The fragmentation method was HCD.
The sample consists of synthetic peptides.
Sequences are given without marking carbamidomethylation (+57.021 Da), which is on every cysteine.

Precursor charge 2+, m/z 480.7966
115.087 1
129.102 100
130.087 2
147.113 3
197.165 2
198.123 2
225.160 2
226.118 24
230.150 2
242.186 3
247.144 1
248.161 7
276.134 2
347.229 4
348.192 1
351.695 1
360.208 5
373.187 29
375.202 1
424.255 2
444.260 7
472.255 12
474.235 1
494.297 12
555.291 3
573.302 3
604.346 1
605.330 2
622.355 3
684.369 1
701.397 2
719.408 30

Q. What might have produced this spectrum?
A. LKPQFVTK, 0.99

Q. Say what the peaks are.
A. 129.102 (y1-H2O) | 130.087 (y1-NH3) | 147.113 (y1) | 225.160 (b2-NH3) | 230.150 (y2-H2O) | 242.186 (b2) | 248.161 (y2) | 347.229 (y3) | 348.192 (int(FVT)) | 351.695 (y6-NH3++) | 360.208 (y6++) | 373.187 (int(PQF)) | 375.202 (int(QFV)) | 424.255 (y7++) | 472.255 (int(PQFV)) | 494.297 (y4) | 573.302 (int(PQFVT)) | 604.346 (y5-H2O) | 605.330 (y5-NH3) | 622.355 (y5) | 701.397 (y6-H2O) | 719.408 (y6)

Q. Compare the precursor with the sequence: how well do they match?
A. The deviation from the calculated m/z of 480.7975 is -1.8 ppm.

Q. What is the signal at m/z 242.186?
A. For m/z 242.186, the assignment is b2: the first 2 residues (LK), charge 1+.

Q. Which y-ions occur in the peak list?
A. y1, y2, y3, y4, y5, y6 and y7.

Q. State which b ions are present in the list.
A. b2.